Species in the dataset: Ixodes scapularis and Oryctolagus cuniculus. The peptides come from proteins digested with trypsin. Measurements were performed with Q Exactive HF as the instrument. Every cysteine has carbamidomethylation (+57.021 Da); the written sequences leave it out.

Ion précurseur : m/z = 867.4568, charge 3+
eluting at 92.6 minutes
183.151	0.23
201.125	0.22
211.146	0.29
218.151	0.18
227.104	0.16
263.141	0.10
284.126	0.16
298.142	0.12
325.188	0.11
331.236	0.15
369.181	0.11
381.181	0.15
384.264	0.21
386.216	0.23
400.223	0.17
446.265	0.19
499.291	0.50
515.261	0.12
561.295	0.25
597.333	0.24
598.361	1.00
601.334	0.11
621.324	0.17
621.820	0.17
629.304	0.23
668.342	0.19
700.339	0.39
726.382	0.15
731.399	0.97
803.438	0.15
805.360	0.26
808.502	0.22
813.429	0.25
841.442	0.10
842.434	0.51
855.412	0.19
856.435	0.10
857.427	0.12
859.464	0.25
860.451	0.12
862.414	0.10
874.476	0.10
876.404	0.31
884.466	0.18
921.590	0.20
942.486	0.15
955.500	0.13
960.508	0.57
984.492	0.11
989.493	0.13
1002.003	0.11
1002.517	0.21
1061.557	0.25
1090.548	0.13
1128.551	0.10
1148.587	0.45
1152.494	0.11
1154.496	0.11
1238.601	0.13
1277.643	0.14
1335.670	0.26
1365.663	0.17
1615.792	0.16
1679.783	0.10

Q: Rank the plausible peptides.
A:
* VDKGVVPLLGTDEESTTQGLDDLAK: 99%

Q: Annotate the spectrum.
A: int. PL-CO 183.151 | y2-NH3 201.125 | int. PL 211.146 | y2 218.151 | b3-H2O 325.188 | y3 331.236 | int. KGVV 384.264 | b4 400.223 | y4 446.265 | b5 499.291 | y5 561.295 | int. PLLGTD 597.333 | b6 598.361 | y7 731.399 | b8 808.502 | y8-H2O 841.442 | y8-NH3 842.434 | y8 859.464 | b9 921.590 | y9-H2O 942.486 | y9 960.508 | y19++ 1002.003 | y10 1061.557 | y11 1148.587 | y12 1277.643 | y16 1679.783

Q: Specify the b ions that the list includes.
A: b4, b5, b6, b8 and b9.